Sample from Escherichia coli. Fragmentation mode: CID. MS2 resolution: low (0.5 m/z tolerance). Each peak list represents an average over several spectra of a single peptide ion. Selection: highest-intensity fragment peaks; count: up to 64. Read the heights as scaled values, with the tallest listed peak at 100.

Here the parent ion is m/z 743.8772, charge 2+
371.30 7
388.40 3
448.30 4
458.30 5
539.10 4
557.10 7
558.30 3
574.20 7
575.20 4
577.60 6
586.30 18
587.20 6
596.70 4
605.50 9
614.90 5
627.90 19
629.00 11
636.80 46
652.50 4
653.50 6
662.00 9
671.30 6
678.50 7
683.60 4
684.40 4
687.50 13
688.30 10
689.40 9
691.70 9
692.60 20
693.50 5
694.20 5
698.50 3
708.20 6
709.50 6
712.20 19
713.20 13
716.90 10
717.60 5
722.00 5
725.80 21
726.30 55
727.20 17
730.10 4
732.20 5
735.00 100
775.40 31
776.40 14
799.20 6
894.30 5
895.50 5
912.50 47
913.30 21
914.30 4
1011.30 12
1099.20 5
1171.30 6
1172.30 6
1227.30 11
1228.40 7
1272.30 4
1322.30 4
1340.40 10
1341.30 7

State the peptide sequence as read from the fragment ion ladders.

For the precursor at m/z 743.8772 in charge state 2+, the neutral mass is 1485.740 Da.

y ladder from the C-terminus, baseline water + proton = 19.018:
y? 574.20: +555.18 = a stretch of undetermined residues
y? 775.40: +201.20 = a gap that may be N + S (this step gives no order)
y? 912.50: +137.10 = H
y? 1011.30: +98.80 = V
Gap from the last y ion to MH+: 475.45 = a stretch of undetermined residues

b ladder from the N-terminus, baseline proton = 1.007:
b? 712.20: +711.19 = a stretch of undetermined residues
b? 799.20: +87.00 = S
b? 1099.20: +300.00 = a gap that may be H + Y, or N + W (this step gives no order)
b? 1227.30: +128.10 = K/Q
b? 1340.40: +113.10 = L/I
Whole peptide (MH+, less water) minus the last b ion: 128.34 = K/Q

Joining the ladders at b 799.20 and y 574.20: 114.35 = N
Joining the ladders at b 1099.20 and y 574.20: 185.65 = W

So far the sequence reads <gap 475.45>VHSNW(K/Q)L(K/Q), with masses in place of the unread parts. L = Leu or Ile.

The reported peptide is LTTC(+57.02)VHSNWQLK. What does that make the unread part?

- LTTC(+57.02): calculated 475.210, observed 475.45
Peptide mass: 1485.740 Da (calculated).

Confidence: 0.99
Explained peaks:
| m/z | ion |
|---|---|
| 574.20 | y4 |
| 586.30 | y9++ |
| 627.90 | y10-H2O++ |
| 636.80 | y10++ |
| 671.30 | y5-NH3 |
| 687.50 | y11++ |
| 694.20 | b6-H2O |
| 712.20 | b6 |
| 735.00 | parent-H2O++ |
| 775.40 | y6 |
| 776.40 | y6 13C |
| 799.20 | b7 |
| 894.30 | y7-H2O |
| 912.50 | y7 |
| 1011.30 | y8 |
| 1099.20 | b9 |
| 1227.30 | b10 |
| 1228.40 | b10 13C |
| 1340.40 | b11 |
| 1341.30 | b11 13C |